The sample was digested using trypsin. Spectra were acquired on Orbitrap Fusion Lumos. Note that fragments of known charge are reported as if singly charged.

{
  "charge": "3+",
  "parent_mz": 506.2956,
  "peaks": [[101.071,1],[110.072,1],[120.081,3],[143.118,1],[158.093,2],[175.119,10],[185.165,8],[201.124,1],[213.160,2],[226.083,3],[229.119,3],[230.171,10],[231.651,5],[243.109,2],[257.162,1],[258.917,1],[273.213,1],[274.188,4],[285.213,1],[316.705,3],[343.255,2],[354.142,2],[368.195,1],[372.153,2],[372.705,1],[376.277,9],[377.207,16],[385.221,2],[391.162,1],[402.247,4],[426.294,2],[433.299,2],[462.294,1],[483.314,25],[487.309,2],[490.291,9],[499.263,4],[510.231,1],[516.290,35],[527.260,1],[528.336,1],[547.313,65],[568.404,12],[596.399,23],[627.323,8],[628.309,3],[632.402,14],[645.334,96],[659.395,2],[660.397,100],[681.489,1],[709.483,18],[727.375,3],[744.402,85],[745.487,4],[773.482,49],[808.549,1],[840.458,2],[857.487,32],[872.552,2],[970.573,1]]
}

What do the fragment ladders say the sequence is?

The precursor m/z of 506.2956 at charge 3+ translates to a neutral mass of 1515.865 Da.

In the y series, reading runs from the C-terminus and begins at water plus a proton (19.018):
y1 175.119: +156.101 = R
y2 274.188: +99.069 = V
y3 402.247: +128.059 = Q
y4 516.290: +114.043 = N
y5 645.334: +129.044 = E
y6 744.402: +99.068 = V
y7 857.487: +113.085 = L/I
y8 970.573: +113.086 = L/I
Between the last y ion and the whole peptide (MH+): 546.30 = a gap that fits M + W, after taking off the terminal +229.16 (order open)

b ladder, read from the N-terminal end, beginning with a proton (1.007):
b1 377.207: +376.200 = M(+15.99) with the terminal +229.16
b2 490.291: +113.084 = L/I
b3 547.313: +57.022 = G
b4 660.397: +113.084 = L/I
b5 773.482: +113.085 = L/I
b6 872.552: +99.070 = V

The peptide assignment is (tmt)-M(ox)LGILVENQVR, for which the calculated mass is 1515.865 Da. The ladders do not distinguish L from I.

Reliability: 99%
Marked peaks: 101.071 -> immonium Q; 158.093 -> y1-NH3; 175.119 -> y1; 185.165 -> int LV-CO; 201.124 -> int VE-CO; 213.160 -> int LV; 229.119 -> int VE; 230.171 -> cleaved tag; 243.109 -> int NQ; 257.162 -> y2-NH3; 274.188 -> y2; 354.142 -> int ENQ-H2O; 372.153 -> int ENQ; 372.705 -> y6^2; 377.207 -> b1; 385.221 -> y3-NH3; 402.247 -> y3; 426.294 -> b2-CH4SO; 462.294 -> a2; 483.314 -> b3-CH4SO; 490.291 -> b2; 499.263 -> y4-NH3; 516.290 -> y4; 547.313 -> b3; 596.399 -> b4-CH4SO; 627.323 -> y5-H2O; 628.309 -> y5-NH3; 632.402 -> a4; 645.334 -> y5; 660.397 -> b4; 709.483 -> b5-CH4SO; 727.375 -> y6-NH3; 744.402 -> y6; 745.487 -> a5; 773.482 -> b5; 808.549 -> b6-CH4SO; 840.458 -> y7-NH3; 857.487 -> y7; 872.552 -> b6; 970.573 -> y8